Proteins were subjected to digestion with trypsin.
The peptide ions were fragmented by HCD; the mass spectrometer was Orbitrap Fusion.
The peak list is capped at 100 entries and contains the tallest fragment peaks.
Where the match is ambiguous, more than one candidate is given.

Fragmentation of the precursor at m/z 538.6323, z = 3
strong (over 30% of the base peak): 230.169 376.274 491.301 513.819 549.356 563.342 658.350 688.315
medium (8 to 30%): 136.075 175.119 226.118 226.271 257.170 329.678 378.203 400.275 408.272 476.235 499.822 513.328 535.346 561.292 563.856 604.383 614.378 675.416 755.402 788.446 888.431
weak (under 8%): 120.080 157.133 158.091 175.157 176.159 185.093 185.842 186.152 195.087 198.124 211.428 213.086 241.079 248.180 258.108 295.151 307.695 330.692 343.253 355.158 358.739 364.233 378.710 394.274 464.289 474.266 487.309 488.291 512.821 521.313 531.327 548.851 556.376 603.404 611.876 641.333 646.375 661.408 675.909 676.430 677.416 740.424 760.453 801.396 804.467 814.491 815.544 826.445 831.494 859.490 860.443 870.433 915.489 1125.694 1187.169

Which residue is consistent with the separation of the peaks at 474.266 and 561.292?
The difference is 87.026, which corresponds to serine (S), residue mass 87.032.

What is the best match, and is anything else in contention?
[TMT6plex]-LGYPQAPPSGLER
ID confidence: high

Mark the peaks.
175.119 [y1], 474.266 [y4], 561.292 [y5], 658.350 [y6], 329.678 [y6(2+)], 755.402 [y7], 378.203 [y7(2+)], 826.445 [y8], 343.253 [b1], 400.275 [b2], 563.342 [b3], 788.446 [b5], 859.490 [b6], 158.091 [y1-NH3], 641.333 [y6-NH3], 535.346 [a3], 760.453 [a5], 831.494 [a6], 136.075 [Y immonium], 230.169 [whole tag]

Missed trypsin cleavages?
Count: 0.